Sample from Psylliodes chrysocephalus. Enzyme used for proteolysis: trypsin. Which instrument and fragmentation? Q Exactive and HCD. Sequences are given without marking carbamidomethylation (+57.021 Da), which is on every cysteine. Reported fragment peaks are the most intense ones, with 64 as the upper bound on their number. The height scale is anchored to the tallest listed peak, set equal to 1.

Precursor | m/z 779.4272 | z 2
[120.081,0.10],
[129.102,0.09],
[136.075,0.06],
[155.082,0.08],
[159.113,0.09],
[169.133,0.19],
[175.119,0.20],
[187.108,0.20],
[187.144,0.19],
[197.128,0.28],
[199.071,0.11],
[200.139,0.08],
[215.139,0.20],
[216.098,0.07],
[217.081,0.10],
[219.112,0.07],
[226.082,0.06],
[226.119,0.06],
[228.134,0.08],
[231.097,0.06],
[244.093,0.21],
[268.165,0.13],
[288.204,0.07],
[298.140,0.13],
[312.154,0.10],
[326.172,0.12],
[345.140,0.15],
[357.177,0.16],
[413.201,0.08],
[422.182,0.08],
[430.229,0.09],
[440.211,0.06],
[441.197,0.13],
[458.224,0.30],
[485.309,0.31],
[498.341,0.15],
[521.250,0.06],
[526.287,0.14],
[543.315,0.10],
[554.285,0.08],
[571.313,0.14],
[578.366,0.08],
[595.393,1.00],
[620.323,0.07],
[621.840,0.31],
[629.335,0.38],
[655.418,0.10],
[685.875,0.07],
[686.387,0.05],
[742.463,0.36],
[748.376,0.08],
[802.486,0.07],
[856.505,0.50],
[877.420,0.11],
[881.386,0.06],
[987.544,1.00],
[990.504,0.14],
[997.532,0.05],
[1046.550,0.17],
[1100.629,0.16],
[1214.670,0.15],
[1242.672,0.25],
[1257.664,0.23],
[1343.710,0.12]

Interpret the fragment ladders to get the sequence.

Precursor m/z = 779.4272, charge = 2+, neutral mass = 1556.840 Da.

y series, C-terminal residue first, counted from water plus a proton (19.018):
y1 175.119: +156.101 = R
y2 288.204: +113.085 = L/I
y4 498.341: +210.137 = a gap (could be L/I + P, in either order)
y5 595.393: +97.052 = P
y6 742.463: +147.070 = F
y7 856.505: +114.042 = N
y8 987.544: +131.039 = M
y9 1100.629: +113.085 = L/I
y10 1214.670: +114.041 = N
y11 1343.710: +129.040 = E
The whole peptide (MH+) lies 214.14 above the last y ion, matching a gap (could be L/I + T, in either order)

The b ladder begins at 1.007 (a proton) and is read from the N-terminus:
b2 215.139: +214.132 = a gap (could be L/I + T, in either order)
b4 458.224: +243.085 = a gap (could be D + Q, or E + N, or G + W, in either order)
b5 571.313: +113.089 = L/I

Combined: <gap 214.132>ENLMNFP<gap 210.137>LR. These steps give only the mass of each gap. L = Leu or Ile.

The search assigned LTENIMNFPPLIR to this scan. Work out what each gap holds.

Gap 214.132 -> LT (214.132)
Gap 210.137 -> PL (210.137)
The whole peptide comes to 1556.838 Da, against 1556.840 measured.

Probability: 0.99
Marked peaks: 120.081 Imm-F | 175.119 y1 | 187.144 a2 | 197.128 b2-H2O | 200.139 NI-CO internal | 215.139 b2 | 216.098 EN-CO internal | 226.082 EN-H2O internal | 228.134 NI internal | 231.097 TE internal | 244.093 EN internal | 288.204 y2 | 326.172 b3-H2O | 345.140 TEN internal | 357.177 ENI internal | 430.229 a4 | 440.211 b4-H2O | 441.197 b4-NH3 | 458.224 b4 | 498.341 y4 | 543.315 a5 | 554.285 b5-NH3 | 571.313 b5 | 578.366 y5-NH3 | 595.393 y5 | 742.463 y6 | 856.505 y7 | 987.544 y8 | 1100.629 y9 | 1214.670 y10 | 1343.710 y11
Probable second peptide in the scan: DTVPVDEFGLPQLK [z=2] - 217.081 b2 | 413.201 b4 | 485.309 y4 | 655.418 y6 | 802.486 y7 | 1046.550 y9 | 1242.672 y11